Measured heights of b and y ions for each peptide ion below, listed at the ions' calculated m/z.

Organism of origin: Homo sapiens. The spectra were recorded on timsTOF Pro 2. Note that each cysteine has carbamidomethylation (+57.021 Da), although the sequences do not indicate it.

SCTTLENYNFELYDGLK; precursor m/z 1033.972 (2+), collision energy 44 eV
248.0699	100	b2
260.1969	13	y2
317.2183	51	y3
450.1653	57	b4
563.2494	42	b5
595.3086	66	y5
708.3926	30	y6
806.3349	11	b7
837.4352	74	y7
984.5037	48	y8
1098.5466	78	y9
1261.6100	12	y10
1375.6528	37	y11
1504.6954	38	y12

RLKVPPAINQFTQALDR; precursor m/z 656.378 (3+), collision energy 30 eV
290.1459	19	y2
297.7079	50	b5++
346.2343	66	b6++
352.1903	40	y6++
381.7529	10	b7++
403.2299	44	y3
438.2949	99	b8++
474.2671	45	y4
495.3164	87	b9++
497.3558	42	b4
559.3456	99	b10++
594.4086	9	b5
602.3256	19	y5
603.3173	11	y10++
632.8799	49	b11++
683.4037	37	b12++
703.3734	100	y6
735.8886	35	y13++
747.4330	69	b13++
762.4985	48	b7
782.9515	42	b14++
839.4936	12	b15++
850.4418	49	y7
875.5825	42	b8
897.0071	34	b16++
978.5003	9	y8
989.6255	42	b9
1092.5432	21	y9
1117.6841	20	b10
1205.6273	29	y10
1276.6644	41	y11
1373.7172	19	y12

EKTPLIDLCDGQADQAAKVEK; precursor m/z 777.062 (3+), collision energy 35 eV
258.1448	100	b2
359.1925	60	b3
375.2238	58	y3
444.7429	49	y8++
480.2614	56	y9++
503.3188	59	y4
569.3293	14	b5
572.8015	38	y11++
621.8054	77	b11++
645.3930	34	y6
682.4134	52	b6
710.3303	32	y13++
773.4516	44	y7
797.4404	66	b7
824.3858	67	y15++
880.9278	36	y16++
888.4785	18	y8
937.4698	47	y17++
959.5156	14	y9
977.9806	15	b18++
985.9962	58	y18++
1027.5148	60	b19++
1036.5200	92	y19++
1070.5551	32	b9
1144.5957	36	y11
1185.5820	16	b10
1259.6227	14	y12
1532.7373	32	y14
1556.7261	79	b14

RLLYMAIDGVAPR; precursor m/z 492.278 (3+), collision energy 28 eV
272.1717	19	y2
343.2088	39	y3
383.2765	21	b3
442.2773	10	y4
499.2987	77	y5
546.3398	92	b4
614.3256	97	y6
677.3803	69	b5
727.4097	22	y7
748.4174	100	b6
976.5284	20	b8
1033.5499	14	b9

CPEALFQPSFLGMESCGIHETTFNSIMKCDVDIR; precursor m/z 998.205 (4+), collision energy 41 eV
288.2030	84	y2
387.1333	60	b3
389.1816	33	y6++
458.1704	43	b4
502.2984	16	y4
571.2545	75	b5
618.8074	38	y10++
718.3229	33	b6
846.3815	43	b7
1036.4915	17	y8
1192.0457	16	y20++
1256.5669	19	y21++
1290.6188	21	b11
1347.6401	40	b12
1350.5979	100	y23++
1350.6504	16	y11